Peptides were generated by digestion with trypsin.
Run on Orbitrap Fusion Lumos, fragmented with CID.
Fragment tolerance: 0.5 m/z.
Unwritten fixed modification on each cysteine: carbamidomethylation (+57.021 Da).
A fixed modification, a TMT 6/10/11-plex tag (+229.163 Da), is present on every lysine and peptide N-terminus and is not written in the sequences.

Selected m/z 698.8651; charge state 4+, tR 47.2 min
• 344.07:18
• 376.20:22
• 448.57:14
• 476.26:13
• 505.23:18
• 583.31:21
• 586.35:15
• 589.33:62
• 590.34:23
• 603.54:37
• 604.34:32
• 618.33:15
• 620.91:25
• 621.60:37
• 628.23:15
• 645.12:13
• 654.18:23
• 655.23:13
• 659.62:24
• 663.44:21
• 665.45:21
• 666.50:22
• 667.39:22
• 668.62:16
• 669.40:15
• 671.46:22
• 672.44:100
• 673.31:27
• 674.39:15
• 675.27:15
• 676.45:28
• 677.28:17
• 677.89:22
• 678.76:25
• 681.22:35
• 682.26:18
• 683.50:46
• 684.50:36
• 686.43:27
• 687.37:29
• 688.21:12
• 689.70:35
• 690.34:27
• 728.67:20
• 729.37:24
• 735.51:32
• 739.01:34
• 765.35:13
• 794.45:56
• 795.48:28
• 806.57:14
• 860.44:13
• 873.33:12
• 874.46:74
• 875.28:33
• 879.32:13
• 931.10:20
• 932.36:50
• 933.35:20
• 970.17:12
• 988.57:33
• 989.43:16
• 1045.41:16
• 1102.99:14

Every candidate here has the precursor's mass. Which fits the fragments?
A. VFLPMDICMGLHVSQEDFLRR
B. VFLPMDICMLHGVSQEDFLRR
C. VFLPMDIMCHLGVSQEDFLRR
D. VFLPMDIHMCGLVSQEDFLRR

B

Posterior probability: 99%
Annotated peaks: y11^2 at 672.44; y14^2 at 874.46; b3 at 589.33; b6 at 932.36; y10^2 or b8^2 at 603.54; y16^2 at 988.57; y18^3 at 735.51; b4 at 686.43; b3 iso1 at 590.34; b6 iso1 at 933.35; y15^2 at 931.10; b2 at 476.26